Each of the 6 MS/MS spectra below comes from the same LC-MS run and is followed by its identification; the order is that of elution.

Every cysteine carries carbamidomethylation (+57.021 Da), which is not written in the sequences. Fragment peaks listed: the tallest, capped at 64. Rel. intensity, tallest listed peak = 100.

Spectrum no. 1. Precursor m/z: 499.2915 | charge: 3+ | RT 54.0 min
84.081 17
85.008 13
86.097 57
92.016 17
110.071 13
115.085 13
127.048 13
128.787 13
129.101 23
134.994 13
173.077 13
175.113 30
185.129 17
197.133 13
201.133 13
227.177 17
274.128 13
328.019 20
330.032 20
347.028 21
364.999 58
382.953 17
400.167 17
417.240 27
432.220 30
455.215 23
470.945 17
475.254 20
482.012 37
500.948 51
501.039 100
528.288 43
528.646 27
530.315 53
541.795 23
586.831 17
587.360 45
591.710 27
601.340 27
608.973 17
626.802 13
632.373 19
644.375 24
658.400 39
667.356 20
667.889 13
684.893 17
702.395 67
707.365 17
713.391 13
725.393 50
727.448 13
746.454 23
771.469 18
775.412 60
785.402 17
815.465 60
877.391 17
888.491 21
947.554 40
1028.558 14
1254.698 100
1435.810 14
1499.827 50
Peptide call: KLPEADALAAVNKR [0.90]
Identified fragments:
  84.081 imm. K-NH3
  86.097 imm. L/I
  587.360 y5
  658.400 y6
  707.365 b7-H2O
  725.393 b7
  771.469 y7
  1254.698 y12

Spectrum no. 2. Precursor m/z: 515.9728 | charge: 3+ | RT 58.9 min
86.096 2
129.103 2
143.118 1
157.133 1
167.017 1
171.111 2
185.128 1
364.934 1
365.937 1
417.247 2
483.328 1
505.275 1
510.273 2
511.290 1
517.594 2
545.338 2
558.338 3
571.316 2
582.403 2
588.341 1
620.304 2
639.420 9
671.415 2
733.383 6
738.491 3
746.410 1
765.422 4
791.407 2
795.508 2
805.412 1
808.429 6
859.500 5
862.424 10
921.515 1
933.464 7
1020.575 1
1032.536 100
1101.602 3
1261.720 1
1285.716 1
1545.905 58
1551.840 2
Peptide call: LAGVKRIGYEQALK [0.90]
Identified fragments:
  86.096 imm. L/I
  129.103 y1-H2O
  157.133 a2
  185.128 b2
  571.316 y5-NH3
  588.341 y5
  733.383 y6-H2O
  738.491 b7
  791.407 y7-NH3
  795.508 b8
  808.429 y7
  921.515 y8

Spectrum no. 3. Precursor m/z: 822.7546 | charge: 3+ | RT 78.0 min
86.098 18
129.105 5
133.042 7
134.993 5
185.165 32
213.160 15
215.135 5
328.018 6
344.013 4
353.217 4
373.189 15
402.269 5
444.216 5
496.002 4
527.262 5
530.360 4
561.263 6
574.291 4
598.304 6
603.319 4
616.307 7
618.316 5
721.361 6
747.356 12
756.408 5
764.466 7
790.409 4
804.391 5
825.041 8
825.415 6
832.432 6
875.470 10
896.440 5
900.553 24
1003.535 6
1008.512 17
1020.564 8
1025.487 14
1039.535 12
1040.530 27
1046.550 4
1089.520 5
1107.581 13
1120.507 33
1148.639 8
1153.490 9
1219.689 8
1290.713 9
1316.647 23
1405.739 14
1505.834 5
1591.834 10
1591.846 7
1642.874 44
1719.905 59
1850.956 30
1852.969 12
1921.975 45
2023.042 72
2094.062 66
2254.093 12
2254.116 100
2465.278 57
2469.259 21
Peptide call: VLCATAMGASVDAAQQQAYKLAAK [0.99]
Identified fragments:
  86.098 imm. L/I
  133.042 imm. C(cam)
  185.165 a2
  213.160 b2
  373.189 b3
  402.269 y4
  527.262 b5-H2O
  530.360 y5
  598.304 b6-H2O
  616.307 b6
  747.356 b7
  764.466 y7
  1020.564 y9
  1089.520 b21++
  1148.639 y10
  1219.689 y11
  1290.713 y12
  1405.739 y13
  1591.846 y15
  1719.905 y17
  1850.956 y18
  1921.975 y19
  2023.042 y20
  2094.062 y21
  2254.093 y22
Probable second peptide in the scan: VLESAVANAEHNEGADVDDLKVSTVFVNEGR, charge 4, m/z 821.90; its peaks: y5 574.291, y6 721.361, y9 1008.512, y10 1107.581

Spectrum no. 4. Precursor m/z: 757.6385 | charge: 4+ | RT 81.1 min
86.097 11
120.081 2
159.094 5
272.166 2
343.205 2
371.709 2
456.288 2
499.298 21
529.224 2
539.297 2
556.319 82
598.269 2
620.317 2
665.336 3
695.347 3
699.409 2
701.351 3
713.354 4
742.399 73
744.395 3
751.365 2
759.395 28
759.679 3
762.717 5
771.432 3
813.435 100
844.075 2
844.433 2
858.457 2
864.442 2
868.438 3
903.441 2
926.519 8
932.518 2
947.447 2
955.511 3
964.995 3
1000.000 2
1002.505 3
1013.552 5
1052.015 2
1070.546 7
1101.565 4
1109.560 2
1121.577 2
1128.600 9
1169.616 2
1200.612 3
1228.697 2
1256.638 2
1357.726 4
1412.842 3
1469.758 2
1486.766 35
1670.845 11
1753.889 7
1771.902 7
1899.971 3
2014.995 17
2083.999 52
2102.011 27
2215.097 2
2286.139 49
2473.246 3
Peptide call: TGRSPVDRFIVEEPSTQDSIAWGPINR [0.99]
Identified fragments:
  86.097 imm. L/I
  120.081 imm. F
  159.094 imm. W
  371.709 y6++
  499.298 y4
  529.224 int(PSTQD)
  539.297 y5-NH3
  556.319 y5
  620.317 y11-NH3++
  695.347 b7-H2O
  701.351 b19+++
  713.354 b7
  742.399 y6
  762.717 b21+++
  813.435 y7
  926.519 y8
  1013.552 y9
  1228.697 b11
  1256.638 y11
  1357.726 b12
  1469.758 b13-NH3
  1486.766 b13
  1670.845 b15
  1753.889 b16-H2O
  1771.902 b16
  1899.971 b17
  2014.995 b18
  2083.999 b19-H2O
  2102.011 b19
  2215.097 b20
  2286.139 b21

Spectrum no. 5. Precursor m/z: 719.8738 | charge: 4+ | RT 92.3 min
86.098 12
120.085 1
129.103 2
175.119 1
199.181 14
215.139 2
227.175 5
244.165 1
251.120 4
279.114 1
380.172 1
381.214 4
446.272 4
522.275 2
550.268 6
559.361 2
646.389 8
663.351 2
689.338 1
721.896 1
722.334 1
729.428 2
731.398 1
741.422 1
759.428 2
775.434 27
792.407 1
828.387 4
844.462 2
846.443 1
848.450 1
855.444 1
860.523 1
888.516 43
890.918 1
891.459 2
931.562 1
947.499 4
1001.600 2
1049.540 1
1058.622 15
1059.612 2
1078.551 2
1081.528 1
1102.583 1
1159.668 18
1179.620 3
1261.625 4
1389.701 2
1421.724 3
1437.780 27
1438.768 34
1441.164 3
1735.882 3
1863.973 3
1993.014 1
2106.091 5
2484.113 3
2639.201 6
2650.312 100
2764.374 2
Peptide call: LISGDDAVLEKFVLDYPDADRQQLR [0.90]
Identified fragments:
  86.098 imm. L/I
  175.119 y1
  199.181 a2
  227.175 b2
  1081.528 y9-NH3
  1261.625 y10
  1735.882 y14
  1863.973 y15
  1993.014 y16
  2106.091 y17
  2650.312 y23
Probable second peptide in the scan: MFTGIIESIGTIR, charge 2, m/z 719.39; its peaks: b2 279.114, y4 446.272, b5 550.268, y6 646.389, b6 663.351, y7 775.434, y8 888.516, y9 1001.600, b10 1049.540, y10 1058.622, y11 1159.668

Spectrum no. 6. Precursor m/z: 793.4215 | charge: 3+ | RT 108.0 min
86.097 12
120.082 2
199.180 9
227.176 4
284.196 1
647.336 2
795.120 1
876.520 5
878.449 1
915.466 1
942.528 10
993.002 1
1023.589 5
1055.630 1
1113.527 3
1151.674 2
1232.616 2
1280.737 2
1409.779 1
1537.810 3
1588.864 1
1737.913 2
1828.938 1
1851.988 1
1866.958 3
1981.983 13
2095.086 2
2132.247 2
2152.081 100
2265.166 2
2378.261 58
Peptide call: LLGIDEAEQEEKFGFLLDALK [0.99]
Identified fragments:
  86.097 imm. L/I
  120.082 imm. F
  199.180 a2
  227.176 b2
  284.196 b3
  876.520 y8
  1023.589 y9
  1151.674 y10
  1280.737 y11
  1409.779 y12
  1537.810 y13
  1737.913 y15
  1866.958 y16
  1981.983 y17
  2095.086 y18
  2152.081 y19
  2265.166 y20
  2378.261 parent

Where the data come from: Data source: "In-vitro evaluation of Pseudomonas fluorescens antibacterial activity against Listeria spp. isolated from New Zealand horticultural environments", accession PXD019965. Taxonomy: Pseudomonas fluorescens. Experimental condition: material: cells; medium: BHI broth; time: 24 h growth; extract: whole-cell lysate, tryptic digest. The digestion used trypsin. MS instrument: TripleTOF 6600.